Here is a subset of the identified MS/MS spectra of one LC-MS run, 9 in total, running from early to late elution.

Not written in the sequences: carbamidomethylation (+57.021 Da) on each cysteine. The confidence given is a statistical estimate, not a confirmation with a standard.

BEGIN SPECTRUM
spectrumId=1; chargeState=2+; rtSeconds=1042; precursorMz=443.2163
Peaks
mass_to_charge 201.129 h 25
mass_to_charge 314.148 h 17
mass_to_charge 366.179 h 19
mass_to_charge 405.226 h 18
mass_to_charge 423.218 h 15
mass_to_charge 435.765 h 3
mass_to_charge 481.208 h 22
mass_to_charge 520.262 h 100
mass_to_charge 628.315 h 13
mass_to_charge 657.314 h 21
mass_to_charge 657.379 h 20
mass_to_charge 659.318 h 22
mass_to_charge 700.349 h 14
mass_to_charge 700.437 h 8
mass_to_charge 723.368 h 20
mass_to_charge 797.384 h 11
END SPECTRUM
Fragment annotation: 366.179 b3+; 405.226 y3+; 481.208 b4+; 520.262 y4+; 657.314 y5+
Candidate: DLHDMVR [highly likely]

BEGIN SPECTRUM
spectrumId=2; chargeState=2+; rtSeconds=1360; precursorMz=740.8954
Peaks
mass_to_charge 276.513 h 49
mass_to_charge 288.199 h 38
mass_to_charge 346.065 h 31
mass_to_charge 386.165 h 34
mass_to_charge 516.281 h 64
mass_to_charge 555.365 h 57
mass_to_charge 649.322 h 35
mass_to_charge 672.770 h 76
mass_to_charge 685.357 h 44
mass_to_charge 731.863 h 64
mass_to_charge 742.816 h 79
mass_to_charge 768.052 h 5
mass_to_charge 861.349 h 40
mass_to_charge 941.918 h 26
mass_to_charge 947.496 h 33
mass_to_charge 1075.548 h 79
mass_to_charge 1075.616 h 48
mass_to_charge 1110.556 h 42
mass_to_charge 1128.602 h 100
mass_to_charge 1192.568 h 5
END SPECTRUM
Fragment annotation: 288.199 y2+; 516.281 b4-H2O+; 555.365 y5+; 649.322 b5+; 947.496 y8+
Candidate: LYEKDYNAPVLR [highly likely]

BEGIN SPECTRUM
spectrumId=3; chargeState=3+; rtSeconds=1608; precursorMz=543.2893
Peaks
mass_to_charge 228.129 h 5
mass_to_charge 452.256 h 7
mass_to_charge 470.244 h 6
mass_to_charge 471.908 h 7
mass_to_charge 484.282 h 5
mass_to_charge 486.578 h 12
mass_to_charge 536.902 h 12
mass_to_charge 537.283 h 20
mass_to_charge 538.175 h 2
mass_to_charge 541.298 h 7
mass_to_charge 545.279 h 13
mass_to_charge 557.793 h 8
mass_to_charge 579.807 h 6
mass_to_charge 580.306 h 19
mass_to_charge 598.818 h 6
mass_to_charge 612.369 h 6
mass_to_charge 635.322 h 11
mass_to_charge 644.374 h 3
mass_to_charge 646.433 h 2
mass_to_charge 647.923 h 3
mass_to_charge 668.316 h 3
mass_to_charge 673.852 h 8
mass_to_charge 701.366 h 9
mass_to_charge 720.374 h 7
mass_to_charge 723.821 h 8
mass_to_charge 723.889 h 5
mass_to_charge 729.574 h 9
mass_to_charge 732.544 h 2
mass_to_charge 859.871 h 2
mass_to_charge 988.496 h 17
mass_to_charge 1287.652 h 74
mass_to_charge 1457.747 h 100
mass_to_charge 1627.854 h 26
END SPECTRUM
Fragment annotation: 452.256 b5-H2O+; 537.283 parent-H2O+++; 541.298 b6+; 579.807 y11++; 635.322 y12-H2O++; 720.374 y14-H2O++; 988.496 y9+; 1287.652 y12+; 1457.747 y14+; 1627.854 parent+
Candidate: GLGLEAVGVNTDNRGR [highly likely]

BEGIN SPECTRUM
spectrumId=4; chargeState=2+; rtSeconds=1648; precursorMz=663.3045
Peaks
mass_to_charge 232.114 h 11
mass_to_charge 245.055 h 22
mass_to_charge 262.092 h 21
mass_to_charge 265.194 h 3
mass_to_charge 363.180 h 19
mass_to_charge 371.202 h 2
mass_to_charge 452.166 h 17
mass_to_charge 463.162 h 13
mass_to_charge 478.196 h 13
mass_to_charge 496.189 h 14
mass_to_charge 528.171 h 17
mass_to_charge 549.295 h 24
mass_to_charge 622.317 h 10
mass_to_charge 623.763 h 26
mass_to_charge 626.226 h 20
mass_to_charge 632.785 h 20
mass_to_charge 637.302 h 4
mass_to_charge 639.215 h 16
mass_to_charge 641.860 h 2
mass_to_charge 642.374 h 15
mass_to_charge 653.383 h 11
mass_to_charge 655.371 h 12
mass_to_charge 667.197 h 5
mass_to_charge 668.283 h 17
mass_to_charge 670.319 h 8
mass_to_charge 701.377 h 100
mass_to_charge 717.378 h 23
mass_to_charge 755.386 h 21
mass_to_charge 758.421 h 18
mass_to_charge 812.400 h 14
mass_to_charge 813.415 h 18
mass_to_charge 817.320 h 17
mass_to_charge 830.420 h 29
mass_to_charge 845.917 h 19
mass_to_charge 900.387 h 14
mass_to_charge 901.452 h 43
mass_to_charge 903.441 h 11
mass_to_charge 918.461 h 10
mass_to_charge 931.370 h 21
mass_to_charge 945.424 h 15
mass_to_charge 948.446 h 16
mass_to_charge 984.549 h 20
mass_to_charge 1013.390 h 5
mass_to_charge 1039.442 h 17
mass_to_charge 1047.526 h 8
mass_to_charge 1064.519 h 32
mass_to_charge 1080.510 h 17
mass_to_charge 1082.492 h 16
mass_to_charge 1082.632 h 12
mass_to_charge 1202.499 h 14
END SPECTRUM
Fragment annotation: 245.055 b2-NH3+; 363.180 y3+; 496.189 b4+; 701.377 y7+; 812.400 y8-H2O+; 830.420 y8+; 901.452 y9+; 945.424 b9-H2O+; 1064.519 y10+
Candidate: NM(+15.99)YAEPLGAGMR [highly likely]

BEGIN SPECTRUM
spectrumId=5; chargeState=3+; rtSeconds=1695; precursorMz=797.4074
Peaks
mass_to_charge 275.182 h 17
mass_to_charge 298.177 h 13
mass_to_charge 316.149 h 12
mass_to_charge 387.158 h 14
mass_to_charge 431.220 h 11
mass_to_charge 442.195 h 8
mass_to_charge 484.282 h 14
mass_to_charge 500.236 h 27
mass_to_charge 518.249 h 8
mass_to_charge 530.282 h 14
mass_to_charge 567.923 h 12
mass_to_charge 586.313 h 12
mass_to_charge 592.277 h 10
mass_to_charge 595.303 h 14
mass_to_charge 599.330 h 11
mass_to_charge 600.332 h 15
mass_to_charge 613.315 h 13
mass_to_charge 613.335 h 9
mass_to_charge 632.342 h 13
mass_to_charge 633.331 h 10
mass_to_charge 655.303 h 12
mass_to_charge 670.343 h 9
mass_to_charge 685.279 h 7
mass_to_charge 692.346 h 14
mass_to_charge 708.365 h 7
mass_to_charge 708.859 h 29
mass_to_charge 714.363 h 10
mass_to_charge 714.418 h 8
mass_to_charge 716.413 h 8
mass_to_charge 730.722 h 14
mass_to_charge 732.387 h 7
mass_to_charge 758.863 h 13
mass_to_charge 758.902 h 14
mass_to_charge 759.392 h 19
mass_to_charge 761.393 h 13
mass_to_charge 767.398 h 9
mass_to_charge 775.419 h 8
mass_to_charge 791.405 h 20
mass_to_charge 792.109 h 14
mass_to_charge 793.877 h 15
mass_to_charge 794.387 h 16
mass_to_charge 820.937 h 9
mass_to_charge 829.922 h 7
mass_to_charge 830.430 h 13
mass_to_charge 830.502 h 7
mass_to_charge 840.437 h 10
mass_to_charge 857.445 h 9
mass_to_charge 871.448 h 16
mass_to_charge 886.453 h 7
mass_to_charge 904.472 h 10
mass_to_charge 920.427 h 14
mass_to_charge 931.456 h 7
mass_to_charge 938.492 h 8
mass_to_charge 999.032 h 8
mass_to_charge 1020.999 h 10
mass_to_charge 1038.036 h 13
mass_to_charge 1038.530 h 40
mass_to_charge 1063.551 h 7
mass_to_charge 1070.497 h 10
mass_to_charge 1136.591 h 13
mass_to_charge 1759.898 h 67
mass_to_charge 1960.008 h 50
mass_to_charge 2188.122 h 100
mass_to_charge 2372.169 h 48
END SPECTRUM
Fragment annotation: 298.177 b3-H2O+; 431.220 b4+; 500.236 b5-H2O+; 518.249 b5+; 600.332 y10++; 613.315 b6-H2O+; 708.365 y12++; 714.363 b7-H2O+; 716.413 y6+; 732.387 b7+; 758.902 y13++; 791.405 parent-H2O+++; 820.937 y15-H2O++; 829.922 y15++; 830.430 y15++ M+1; 871.448 y16-H2O++; 1038.036 y19++; 1136.591 y21-NH3++; 1759.898 y16+; 1960.008 y18+; 2188.122 y20+
Candidate: TTLDSLTAATSENQQLKGQVER [highly likely]

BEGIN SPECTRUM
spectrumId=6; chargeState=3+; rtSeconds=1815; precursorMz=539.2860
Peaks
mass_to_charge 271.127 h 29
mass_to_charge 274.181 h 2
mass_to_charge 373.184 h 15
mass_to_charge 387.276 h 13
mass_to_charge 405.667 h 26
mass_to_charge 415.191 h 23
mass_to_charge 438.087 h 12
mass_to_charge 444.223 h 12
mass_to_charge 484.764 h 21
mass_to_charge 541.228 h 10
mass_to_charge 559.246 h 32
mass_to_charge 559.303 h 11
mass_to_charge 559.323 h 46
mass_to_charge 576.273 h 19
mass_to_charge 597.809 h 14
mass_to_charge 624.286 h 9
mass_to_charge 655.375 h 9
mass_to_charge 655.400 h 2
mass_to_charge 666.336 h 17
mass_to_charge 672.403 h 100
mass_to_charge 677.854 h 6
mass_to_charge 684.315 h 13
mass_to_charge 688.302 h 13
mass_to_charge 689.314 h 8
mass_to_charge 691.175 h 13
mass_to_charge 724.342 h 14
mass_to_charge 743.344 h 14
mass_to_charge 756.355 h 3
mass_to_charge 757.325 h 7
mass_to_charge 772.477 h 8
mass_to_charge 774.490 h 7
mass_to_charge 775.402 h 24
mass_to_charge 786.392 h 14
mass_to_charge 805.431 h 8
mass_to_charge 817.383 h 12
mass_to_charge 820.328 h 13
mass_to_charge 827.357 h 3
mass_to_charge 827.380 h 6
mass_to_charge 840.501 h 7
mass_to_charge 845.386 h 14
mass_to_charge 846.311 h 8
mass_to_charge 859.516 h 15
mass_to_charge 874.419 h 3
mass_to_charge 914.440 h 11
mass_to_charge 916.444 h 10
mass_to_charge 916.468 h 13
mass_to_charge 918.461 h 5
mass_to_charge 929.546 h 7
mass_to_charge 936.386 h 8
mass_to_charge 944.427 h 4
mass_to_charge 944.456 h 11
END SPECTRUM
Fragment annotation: 271.127 b5-H2O++; 387.276 y3+; 541.228 b5-H2O+; 559.246 b5+; 559.323 y5+; 655.375 y6-NH3+; 672.403 y6+; 817.383 a8+; 827.357 b8-H2O+; 840.501 y8-H2O+; 845.386 b8+; 929.546 y9+; 944.456 b9+
Candidate: ARDESQASVIGDIVR [highly likely]

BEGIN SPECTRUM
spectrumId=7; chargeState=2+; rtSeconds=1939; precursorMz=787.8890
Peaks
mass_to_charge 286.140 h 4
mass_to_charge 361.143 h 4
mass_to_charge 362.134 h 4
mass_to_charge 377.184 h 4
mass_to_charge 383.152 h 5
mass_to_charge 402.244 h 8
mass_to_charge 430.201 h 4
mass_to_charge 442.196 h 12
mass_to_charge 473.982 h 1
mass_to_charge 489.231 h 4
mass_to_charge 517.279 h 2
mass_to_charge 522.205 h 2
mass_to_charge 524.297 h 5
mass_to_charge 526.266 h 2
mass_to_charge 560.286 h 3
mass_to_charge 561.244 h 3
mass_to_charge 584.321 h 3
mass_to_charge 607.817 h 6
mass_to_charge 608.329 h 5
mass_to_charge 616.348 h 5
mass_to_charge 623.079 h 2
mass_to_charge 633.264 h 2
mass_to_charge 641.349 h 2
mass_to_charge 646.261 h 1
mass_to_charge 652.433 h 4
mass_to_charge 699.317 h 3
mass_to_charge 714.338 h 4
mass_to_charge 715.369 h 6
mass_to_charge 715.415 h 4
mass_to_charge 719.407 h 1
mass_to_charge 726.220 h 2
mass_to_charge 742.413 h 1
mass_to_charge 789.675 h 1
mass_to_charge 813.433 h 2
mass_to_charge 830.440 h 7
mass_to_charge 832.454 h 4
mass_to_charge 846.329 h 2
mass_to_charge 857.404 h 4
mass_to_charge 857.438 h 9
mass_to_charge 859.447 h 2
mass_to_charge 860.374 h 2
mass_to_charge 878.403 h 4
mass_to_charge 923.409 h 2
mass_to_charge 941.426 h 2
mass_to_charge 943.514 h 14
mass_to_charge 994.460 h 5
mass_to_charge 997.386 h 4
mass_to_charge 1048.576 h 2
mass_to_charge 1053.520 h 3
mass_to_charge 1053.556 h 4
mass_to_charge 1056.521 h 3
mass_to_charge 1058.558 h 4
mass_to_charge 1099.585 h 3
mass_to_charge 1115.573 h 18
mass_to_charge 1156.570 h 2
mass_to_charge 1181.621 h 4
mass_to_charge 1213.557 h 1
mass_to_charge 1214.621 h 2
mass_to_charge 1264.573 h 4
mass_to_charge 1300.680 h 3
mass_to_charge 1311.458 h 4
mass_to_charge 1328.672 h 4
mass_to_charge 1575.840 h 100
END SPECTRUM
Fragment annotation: 286.140 internal GDL; 402.244 y4+; 442.196 b5-H2O+; 517.279 y5+; 607.817 y12++; 616.348 y6+; 715.415 y7+; 830.440 y8+; 860.374 b9+; 941.426 b10-H2O+; 943.514 y9+; 1058.558 y10+; 1115.573 y11+; 1214.621 y12+
Candidate: SGESVGDLDVVDGAVR [almost certain]

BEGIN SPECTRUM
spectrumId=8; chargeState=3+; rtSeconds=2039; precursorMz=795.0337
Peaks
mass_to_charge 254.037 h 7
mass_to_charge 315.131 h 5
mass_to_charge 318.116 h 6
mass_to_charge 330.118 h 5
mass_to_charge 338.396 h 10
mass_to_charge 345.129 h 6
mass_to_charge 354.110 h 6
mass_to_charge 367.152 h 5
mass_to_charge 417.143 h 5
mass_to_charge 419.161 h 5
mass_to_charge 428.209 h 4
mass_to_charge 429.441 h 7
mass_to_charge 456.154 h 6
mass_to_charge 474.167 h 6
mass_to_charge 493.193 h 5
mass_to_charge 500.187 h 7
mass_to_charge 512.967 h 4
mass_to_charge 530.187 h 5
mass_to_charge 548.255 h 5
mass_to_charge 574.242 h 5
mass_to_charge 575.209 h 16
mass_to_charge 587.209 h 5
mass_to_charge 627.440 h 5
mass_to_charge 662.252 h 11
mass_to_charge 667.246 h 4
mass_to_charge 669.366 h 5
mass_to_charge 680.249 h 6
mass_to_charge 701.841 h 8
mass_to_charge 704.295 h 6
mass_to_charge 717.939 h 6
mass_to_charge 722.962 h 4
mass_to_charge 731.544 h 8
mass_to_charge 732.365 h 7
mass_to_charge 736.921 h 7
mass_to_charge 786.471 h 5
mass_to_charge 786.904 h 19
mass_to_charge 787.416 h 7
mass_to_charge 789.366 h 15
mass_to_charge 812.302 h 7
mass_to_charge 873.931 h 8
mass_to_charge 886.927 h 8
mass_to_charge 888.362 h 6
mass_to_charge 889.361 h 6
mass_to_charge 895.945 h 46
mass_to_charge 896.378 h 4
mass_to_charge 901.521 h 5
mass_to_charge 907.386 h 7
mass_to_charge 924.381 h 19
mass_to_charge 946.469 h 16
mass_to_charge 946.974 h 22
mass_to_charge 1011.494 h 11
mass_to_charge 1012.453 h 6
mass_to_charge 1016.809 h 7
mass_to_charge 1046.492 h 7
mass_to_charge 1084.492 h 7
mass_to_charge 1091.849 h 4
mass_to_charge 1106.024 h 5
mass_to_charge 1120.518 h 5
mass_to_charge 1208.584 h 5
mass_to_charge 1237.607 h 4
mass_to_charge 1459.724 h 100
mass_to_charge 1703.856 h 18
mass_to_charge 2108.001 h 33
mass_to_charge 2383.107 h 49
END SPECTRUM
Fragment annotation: 345.129 b4-H2O+; 474.167 b5-H2O+; 575.209 b6-H2O+; 662.252 b7-H2O+; 680.249 b7+; 701.841 y11++; 786.904 y13++; 789.366 parent-NH3+++; 886.927 y15-H2O++; 895.945 y15++; 924.381 b9+; 946.469 y16++; 946.974 y16++ M+1; 1459.724 y12+; 1703.856 y14+; 2108.001 y18+; 2383.107 parent+
Candidate: GSMSETSMLGPVEEERYEVPR [highly likely]

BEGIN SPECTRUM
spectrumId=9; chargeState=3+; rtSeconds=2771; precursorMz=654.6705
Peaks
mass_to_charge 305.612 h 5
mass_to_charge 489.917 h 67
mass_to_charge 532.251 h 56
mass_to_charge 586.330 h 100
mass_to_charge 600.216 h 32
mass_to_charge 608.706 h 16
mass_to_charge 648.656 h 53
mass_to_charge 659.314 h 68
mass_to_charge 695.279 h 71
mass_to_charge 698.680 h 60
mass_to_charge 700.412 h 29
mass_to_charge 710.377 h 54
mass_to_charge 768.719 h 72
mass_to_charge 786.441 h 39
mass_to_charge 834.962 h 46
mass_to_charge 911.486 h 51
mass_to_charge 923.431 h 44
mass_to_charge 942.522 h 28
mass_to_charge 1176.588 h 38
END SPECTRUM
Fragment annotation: 586.330 y6+; 600.216 b5+; 648.656 parent-H2O+++; 695.279 b6-H2O+; 786.441 y8+; 923.431 b8+; 942.522 y10+; 1176.588 b11+
Candidate: DMDTHLPLPGVSIGDIGPK [highly likely]

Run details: Sample source (organism): Chlamydomonas reinhardtii. The study asks how mitochondrial complex I, including the ferredoxin bridge and carbonic anhydrase domain, is assembled in Chlamydomonas reinhardtii, focusing on the assembly factor NDUFAF3. Mitochondria from a strain with C-terminally 3xFLAG-tagged NDUFAF3 were used for anti-FLAG immunoprecipitations, compared with wild-type mitochondria. Protein G immunoprecipitations with or without TYKY antibodies were also run, and interacting proteins were identified by mass spectrometry. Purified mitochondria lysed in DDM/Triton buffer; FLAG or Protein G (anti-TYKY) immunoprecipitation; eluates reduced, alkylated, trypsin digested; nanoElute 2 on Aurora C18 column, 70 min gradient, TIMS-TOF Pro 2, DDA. Conditions of this sample: material: purified mitochondria; extract: immunoprecipitation eluate. Protein cleavage by trypsin. MS used: Q Exactive.